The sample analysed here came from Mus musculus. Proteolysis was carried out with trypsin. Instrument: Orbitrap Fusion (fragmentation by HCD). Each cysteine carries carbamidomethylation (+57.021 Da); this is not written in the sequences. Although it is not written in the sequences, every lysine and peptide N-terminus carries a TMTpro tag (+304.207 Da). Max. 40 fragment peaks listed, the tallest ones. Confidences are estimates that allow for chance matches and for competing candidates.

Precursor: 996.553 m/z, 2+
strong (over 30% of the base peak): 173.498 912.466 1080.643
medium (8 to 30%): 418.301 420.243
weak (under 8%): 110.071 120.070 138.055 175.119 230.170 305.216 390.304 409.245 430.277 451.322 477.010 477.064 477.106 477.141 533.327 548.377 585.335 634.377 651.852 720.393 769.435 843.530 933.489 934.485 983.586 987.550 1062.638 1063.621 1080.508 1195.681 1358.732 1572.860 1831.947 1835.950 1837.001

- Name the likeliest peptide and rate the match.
  DLTYDPPTLLELAAR [0.99]

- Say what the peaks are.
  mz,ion
175.119,y1
305.216,whole tag
409.245,internal PPTL
420.243,b1
430.277,y4
533.327,b2
634.377,b3
912.466,b5
983.586,y9
987.550,precursor-H2O++
1062.638,y10-H2O
1063.621,y10-NH3
1080.643,y10
1195.681,y11
1358.732,y12
1572.860,y14

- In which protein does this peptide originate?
  Leucine-rich repeat-containing protein 58 (Lrrc58, Q3UGP9), residues 249 to 263.

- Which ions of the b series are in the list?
  b1, b2, b3 and b5.